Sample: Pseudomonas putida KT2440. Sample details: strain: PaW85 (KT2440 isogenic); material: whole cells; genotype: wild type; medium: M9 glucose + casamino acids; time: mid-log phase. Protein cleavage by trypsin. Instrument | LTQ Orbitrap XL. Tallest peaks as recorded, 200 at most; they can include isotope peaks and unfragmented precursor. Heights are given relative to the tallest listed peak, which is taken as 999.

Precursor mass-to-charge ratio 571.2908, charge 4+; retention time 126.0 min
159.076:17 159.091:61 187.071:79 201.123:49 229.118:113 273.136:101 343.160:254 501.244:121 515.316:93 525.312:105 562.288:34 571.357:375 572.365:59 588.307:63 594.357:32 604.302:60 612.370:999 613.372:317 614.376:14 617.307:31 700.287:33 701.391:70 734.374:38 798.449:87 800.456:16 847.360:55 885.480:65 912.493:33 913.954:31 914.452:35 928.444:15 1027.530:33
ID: GEVAVMDIHDETGKVIVEQGR
P(correct): 90%
Lower-ranked matches: nothing close
Formula: C96H160N28O34S; Precursor mass error: -1.4 ppm; Matched intensity: 10%; Bond coverage: 6 of 20; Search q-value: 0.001; Protein: DNA-directed RNA polymerase subunit beta (rpoB, Q88QP2); Protein positions: 252-272; Taxon: Pseudomonas putida; Measured neutral mass: 2281.134 Da
Fragment ions: 187.071: b2, 701.391: y6, 588.307: y5, 734.374: y13(2+), 914.452: y16(2+) iso1, 913.954: y16(2+), 159.076: a2, 800.456: y7